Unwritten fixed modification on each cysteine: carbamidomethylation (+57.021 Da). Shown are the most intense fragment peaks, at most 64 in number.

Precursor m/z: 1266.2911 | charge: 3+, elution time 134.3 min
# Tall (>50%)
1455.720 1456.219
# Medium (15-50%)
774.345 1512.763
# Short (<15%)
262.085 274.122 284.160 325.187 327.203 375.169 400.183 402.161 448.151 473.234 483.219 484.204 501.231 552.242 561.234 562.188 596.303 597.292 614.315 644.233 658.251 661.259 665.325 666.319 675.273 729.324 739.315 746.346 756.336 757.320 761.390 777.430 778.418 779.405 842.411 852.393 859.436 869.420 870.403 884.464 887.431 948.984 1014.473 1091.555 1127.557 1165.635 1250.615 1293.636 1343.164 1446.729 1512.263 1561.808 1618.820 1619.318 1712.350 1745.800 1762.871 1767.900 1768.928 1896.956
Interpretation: LCTGENVLPQVSSTEGIDEPSFRDQFLPQLTYR
Match probability: 0.90
Molecular formula: C166H258N44O56S
Monoisotopic mass: 3795.8414 Da
Mass error: +2.6 ppm
Explained intensity: 76%
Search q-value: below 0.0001
Source protein: Cyclophilin-like protein (LtaPh_3632100, A0A640KWL3)
Location: 168-200
Protein's organism: Leishmania tarentolae
Precursor neutral mass: 3795.851 Da
Residues the ladder does not order: L1-C2, G4-E5, P9-Q10, S12-E15, G16-D18, P20-D24, Q25-L27, P28-R33
Explained peaks:
- 262.085: internal-CT
- 274.122: b2
- 325.187: internal-PQV
- 327.203: internal-NVL
- 375.169: b3
- 400.183: internal-GENV
- 402.161: internal-TGEN
- 448.151: internal-CTGE
- 561.234: b5
- 658.251: b6-NH3
- 675.273: b6
- 756.336: b7-H2O
- 757.320: b7-NH3
- 774.345: b7
- 777.430: y6
- 859.436: a8
- 869.420: b8-H2O
- 870.403: b8-NH3
- 884.464: y14++
- 887.431: b8
- 948.984: y15++
- 1091.555: y18++
- 1165.635: y9
- 1293.636: y22++
- 1343.164: y23++
- 1446.729: y25-H2O++
- 1455.720: y25++
- 1456.219: y25++ iso1
- 1512.263: y26++
- 1512.763: y26++ iso1
- 1561.808: y27++
- 1618.820: y28++
- 1619.318: y28++ iso1
- 1767.900: y14
- 1896.956: y15

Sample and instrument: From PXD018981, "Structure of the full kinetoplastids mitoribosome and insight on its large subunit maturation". The study's record names Leishmania tarentolae and Trypanosoma cruzi cruzi. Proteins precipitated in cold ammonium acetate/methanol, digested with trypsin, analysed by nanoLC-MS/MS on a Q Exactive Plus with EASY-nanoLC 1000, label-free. Peptides were produced with trypsin as the protease. Fragmentation = HCD.